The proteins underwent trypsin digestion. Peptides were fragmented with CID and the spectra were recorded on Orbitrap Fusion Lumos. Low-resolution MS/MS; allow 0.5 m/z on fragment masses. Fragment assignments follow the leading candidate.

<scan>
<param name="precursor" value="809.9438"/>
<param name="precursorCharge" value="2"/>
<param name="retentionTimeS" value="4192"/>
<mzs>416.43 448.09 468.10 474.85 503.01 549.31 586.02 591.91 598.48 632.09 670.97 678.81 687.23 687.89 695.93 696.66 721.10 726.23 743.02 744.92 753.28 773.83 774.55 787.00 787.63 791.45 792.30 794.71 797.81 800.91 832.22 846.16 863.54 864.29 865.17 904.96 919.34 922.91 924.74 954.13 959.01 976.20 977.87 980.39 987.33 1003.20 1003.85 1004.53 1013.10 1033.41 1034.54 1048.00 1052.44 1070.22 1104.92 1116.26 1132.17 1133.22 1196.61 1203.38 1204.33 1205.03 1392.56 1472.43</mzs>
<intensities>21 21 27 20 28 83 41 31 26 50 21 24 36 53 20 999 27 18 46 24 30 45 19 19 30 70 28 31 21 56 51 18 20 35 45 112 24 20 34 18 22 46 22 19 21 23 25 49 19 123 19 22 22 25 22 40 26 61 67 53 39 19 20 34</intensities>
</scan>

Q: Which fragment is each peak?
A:
| m/z | ion |
|---|---|
| 503.01 | y4 |
| 632.09 | y5 |
| 832.22 | y7 |
| 919.34 | y8 |
| 976.20 | y9 |
| 1033.41 | y10 |
| 1392.56 | y13 |
| 696.66 | y13 2+ |
| 753.28 | y14 2+ |
| 586.02 | b5 |
| 987.33 | b10 |
| 1116.26 | b11 |
| 1203.38 | b12 |
| 1034.54 | y10 iso1 |
| 1204.33 | b12 iso1 |

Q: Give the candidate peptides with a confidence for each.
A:
#1 ILPVYGGSSIESQIR (prob. 99%)

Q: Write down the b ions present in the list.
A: b5, b10, b11 and b12.

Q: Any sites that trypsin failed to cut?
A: No site was missed.

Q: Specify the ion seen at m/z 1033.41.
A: m/z 1033.41 = y10; the last 10 residues (GGSSIESQIR), charge 1+.

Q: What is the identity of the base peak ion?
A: The peak at m/z 696.66 is assigned to y13 2+, which represents the last 13 residues (PVYGGSSIESQIR), charge 2+.